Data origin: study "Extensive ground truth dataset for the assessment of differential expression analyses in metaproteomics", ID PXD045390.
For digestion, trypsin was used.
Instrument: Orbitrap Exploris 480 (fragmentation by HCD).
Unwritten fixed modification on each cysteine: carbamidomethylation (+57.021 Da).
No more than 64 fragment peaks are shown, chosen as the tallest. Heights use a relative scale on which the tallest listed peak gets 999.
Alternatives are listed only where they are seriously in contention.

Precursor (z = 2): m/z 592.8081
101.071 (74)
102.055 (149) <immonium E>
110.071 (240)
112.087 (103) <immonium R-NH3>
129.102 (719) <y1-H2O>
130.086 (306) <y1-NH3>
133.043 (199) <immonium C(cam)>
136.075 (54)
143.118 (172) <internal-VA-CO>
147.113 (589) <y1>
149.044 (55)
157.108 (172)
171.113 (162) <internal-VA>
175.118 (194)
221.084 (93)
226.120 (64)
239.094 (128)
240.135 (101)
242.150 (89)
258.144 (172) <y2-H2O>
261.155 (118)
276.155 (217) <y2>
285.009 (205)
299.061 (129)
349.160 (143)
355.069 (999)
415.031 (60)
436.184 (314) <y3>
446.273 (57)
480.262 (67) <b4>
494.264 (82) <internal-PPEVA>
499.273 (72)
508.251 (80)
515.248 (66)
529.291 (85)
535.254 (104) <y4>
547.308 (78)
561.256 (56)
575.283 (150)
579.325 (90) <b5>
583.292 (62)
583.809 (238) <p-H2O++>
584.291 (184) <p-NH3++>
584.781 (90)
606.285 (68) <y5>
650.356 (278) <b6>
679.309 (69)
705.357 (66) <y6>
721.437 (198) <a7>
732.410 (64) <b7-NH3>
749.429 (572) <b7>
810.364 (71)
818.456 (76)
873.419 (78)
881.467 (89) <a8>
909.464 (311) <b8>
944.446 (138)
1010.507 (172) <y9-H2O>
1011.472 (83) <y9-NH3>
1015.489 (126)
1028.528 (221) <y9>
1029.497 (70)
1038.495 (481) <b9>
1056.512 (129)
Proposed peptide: RPPEVAVCEK, near certain
Cleavages seen: 7 of 9
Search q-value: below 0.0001
Residues the ladder does not order: P2-E4